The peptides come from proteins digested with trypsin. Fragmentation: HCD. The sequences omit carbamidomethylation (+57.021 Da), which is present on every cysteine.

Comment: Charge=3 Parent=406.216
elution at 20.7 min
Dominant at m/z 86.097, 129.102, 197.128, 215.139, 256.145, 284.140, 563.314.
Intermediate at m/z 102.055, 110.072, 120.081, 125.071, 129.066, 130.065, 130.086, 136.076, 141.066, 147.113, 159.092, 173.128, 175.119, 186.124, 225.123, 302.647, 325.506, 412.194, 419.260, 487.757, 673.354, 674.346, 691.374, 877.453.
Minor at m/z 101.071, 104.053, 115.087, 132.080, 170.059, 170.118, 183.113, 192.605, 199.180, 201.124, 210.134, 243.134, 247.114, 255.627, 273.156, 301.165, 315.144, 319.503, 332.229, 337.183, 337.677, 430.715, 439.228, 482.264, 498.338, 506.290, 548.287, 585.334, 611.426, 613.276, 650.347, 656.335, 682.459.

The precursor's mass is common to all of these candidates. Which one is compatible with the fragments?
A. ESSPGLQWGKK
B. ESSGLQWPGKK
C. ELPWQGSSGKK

C
In terms of matched b and y ions, the counts are 2 for A, 2 for B and 11 for C.

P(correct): 99%
Ions assigned:
86.097	Imm-L/I
215.139	a2+
129.102	y1-H2O+
256.145	int. PW-CO
284.140	int. PW
563.314	y6+
674.346	y7-NH3+
877.453	y8+
159.092	Imm-W
147.113	y1+
487.757	y9++
691.374	y7+
186.124	int. GK
419.260	y4+
325.506	y9+++
102.055	a1+
130.086	y1-NH3+
225.123	b2-H2O+
412.194	int. PWQ
337.677	y7-NH3++
332.229	y3+
243.134	b2+
439.228	y8++
273.156	y6-H2O++
430.715	y8-NH3++
337.183	y7-H2O++
506.290	y5+
101.071	Imm-Q
315.144	int. WQ
210.134	y4++